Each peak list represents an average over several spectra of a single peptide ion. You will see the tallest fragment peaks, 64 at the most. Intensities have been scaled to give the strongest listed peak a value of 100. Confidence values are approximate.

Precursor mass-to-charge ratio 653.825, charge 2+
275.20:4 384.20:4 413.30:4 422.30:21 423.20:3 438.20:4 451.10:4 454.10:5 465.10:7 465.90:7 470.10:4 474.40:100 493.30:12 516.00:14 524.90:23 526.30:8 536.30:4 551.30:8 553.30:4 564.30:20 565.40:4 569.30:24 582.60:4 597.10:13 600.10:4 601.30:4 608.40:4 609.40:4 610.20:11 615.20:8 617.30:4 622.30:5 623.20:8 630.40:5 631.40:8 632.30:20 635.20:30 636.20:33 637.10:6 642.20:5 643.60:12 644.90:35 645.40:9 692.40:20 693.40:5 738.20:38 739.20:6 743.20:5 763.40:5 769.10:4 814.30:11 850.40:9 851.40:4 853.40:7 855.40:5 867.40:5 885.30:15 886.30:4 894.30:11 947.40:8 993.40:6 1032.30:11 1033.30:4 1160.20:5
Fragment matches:
mz,ion
275.20,y(2) +QK
422.30,y(3) +F
493.30,y(4) +A
564.30,y(5) +A
692.40,y(6) +Q
763.40,y(7) +A
850.40,y(8) +S
947.40,y(9) +P
474.40,y(9)^2
524.90,y(10)^2 +T
615.20,b(6)
743.20,b(7) +Q
814.30,b(8) +A
885.30,b(9) +A
1032.30,b(10) +F
526.30,b(5)-18
597.10,b(6)-18
867.40,b(9)-18
516.00,y(10)-18^2 or a(5)
644.90,precursor-18^2
423.20,y(3) iso1
565.40,y(5) iso1
693.40,y(6) iso1
851.40,y(8) iso1
886.30,b(9) iso1
1033.30,b(10) iso1
Rank 1: E[Glu->pyro-Glu]FTPSAQAAFQK
Match confidence: almost certain
Not ruled out: -
Mods: cyclisation to pyroglutamate on E1; Molecular formula: C60H87N15O18; Theoretical neutral mass: 1305.6354 Da; Backbone bonds with an ion: 9 of 11

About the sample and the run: Material from Rattus norvegicus was analysed. Which fragmentation method? CID. Fragments were measured at unit resolution, so match them within 0.5 m/z.